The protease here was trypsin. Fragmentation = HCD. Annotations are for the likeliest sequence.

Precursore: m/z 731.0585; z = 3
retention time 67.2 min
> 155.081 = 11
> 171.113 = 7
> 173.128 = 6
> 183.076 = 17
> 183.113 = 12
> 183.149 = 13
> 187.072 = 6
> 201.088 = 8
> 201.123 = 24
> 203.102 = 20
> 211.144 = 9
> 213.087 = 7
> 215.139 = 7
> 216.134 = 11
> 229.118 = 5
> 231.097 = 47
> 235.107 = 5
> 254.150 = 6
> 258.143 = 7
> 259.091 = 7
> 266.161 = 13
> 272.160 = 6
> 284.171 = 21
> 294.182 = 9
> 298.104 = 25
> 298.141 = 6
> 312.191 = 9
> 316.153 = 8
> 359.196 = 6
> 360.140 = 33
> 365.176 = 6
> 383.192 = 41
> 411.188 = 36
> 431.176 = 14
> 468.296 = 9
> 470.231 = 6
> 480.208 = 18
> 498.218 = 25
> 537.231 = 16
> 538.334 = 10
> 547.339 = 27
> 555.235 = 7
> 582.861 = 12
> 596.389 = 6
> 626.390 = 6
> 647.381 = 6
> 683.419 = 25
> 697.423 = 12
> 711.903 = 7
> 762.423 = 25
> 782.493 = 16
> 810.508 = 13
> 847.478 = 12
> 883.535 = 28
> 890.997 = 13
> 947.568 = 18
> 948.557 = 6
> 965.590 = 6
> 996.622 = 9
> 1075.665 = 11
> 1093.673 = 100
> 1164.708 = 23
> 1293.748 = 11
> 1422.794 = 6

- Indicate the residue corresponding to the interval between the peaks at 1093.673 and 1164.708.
  It works out to 71.035, which fits alanine (A) (residue mass 71.037).

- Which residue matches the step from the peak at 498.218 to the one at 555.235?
  A residue mass of 57.021, that of glycine (G), matches the observed gap of 57.017.

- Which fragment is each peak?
  284.171 y2, 468.296 y4, 596.389 y5, 683.419 y6, 782.493 y7, 883.535 y8, 996.622 y9, 1093.673 y10, 547.339 y10^2, 1164.708 y11, 582.861 y11^2, 1293.748 y12, 647.381 y12^2, 1422.794 y13, 711.903 y13^2, 762.423 y14^2, 847.478 y16^2, 890.997 y17^2, 183.076 b2, 298.104 b3, 411.188 b4, 498.218 b5, 555.235 b6, 266.161 y2-H2O, 1075.665 y10-H2O, 538.334 y10-H2O^2, 480.208 b5-H2O, 537.231 b6-H2O, 155.081 a2, 383.192 a4, 171.113 internal GI, 173.128 internal LS-CO, 183.113 internal LS-H2O, 183.149 internal PL-CO, 187.072 internal AD, 201.088 internal EA, 201.123 internal LS, 203.102 internal TE-CO, 211.144 internal PL, 213.087 internal TE-H2O, 215.139 internal IT, 216.134 internal SK, 229.118 internal DL, 231.097 internal TE, 254.150 internal GIT-H2O, 258.143 internal LSG, 259.091 internal EE, 272.160 internal GIT, 294.182 internal PLT-H2O, 298.141 internal EAP, 312.191 internal PLT, 316.153 internal DLS, 359.196 internal SGIT, 360.140 internal TEE, 431.176 internal TEEA, 626.390 internal PLTVSK

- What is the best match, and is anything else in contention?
  (-17.03)-QADLSGITEEAPLTVSKALHK
Probability: 99%

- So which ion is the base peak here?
  You are looking at y10 at m/z 1093.673, which corresponds to the last 10 residues (PLTVSKALHK), charge 1+.